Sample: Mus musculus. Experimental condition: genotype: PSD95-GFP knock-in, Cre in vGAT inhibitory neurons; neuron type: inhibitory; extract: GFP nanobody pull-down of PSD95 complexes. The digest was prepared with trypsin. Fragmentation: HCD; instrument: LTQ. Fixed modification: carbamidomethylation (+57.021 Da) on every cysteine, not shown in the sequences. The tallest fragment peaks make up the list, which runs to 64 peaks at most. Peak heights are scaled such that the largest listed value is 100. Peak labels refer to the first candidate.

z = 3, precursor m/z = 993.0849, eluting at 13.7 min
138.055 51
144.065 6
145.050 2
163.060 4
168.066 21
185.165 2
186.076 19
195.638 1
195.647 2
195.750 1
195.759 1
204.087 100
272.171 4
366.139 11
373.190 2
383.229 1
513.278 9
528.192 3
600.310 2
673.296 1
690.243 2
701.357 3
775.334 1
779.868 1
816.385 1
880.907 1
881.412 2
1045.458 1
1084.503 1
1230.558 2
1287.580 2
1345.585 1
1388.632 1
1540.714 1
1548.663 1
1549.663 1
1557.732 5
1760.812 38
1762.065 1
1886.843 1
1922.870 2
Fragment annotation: y2 +PR 272.171 | y5 +PGS 513.278 | y6 +S 600.310 | y7 +T 701.357 | y8 +D 816.385 | y11 +GPN 1084.503 | y13 +CT 1345.585 | y13^2 673.296 | b3 +VIC 373.190 | b10 1045.458 | a2 185.165 | oxonium HexNAc fragment 138.055 | oxonium HexNAc fragment 144.065 | oxonium HexNAc-2H2O 168.066 | oxonium HexNAc-H2O 186.076 | oxonium HexNAc 204.087 | oxonium HexHexNAc 366.139 | oxonium Hex2HexNAc 528.192 | Y1^2 880.907 | Y0 1557.732 | Y1 1760.812 | Y1^2 isotope 881.412
First choice: VICTGPN[+1419.5022]DTSPGSPR
Assignment confidence: highly likely
Not ruled out: nothing close
Mods: an N-glycan of composition HexNAc3Hex5 on N7 | Elemental formula: C117H193N23O64S | Calculated monoisotopic mass: 2976.2275 Da | Precursor mass error: +1.8 ppm | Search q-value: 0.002 | Taxon: Mus musculus | Order taken from the database: V1-I2, G5-N7, P11-S13, P14-R15